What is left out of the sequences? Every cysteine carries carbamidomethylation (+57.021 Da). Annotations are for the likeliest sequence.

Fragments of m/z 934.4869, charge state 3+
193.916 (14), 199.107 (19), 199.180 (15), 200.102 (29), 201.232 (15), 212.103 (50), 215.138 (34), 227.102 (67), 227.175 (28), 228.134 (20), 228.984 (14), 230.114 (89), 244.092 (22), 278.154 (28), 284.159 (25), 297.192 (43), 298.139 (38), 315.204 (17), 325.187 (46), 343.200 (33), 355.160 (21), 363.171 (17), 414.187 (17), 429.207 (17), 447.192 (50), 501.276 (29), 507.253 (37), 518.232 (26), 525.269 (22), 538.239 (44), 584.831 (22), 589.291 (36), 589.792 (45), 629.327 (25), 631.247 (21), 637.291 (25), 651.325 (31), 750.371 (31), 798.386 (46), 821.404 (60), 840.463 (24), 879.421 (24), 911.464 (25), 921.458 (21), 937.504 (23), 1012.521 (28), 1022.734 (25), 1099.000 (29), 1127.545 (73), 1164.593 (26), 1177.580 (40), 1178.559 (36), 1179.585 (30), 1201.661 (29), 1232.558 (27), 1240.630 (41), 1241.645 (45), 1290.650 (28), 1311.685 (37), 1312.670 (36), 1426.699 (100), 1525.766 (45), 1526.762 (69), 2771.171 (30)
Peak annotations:
278.154 → y2
538.239 → y4
651.325 → y5
798.386 → y6
911.464 → y7
1012.521 → y8
1127.545 → y9
1240.630 → y10
1311.685 → y11
1426.699 → y12
1525.766 → y13
244.092 → b3-H2O
212.103 → int. GAT-H2O
230.114 → int. GAT
343.200 → int. GATI
1526.762 → y13 isotope
Candidates: {"SSSLFGNIKGATIVDALDTLFIMEMK": "90%"}
Modified residues: none; Molecular formula: C125H205N29O39S2; Theoretical neutral mass: 2800.4391 Da; Mass error: -0.1 ppm; Intensity explained: 35%; Cleavages seen: 11 of 25; Order taken from the database: S1-I13, M23-E24, M25-K26

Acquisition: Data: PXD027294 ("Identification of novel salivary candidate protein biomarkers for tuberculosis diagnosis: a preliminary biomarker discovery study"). The biological source of the sample is Homo sapiens. Experimental condition: material: saliva. The peptides result from digestion with trypsin. Run on Q Exactive, fragmented with HCD.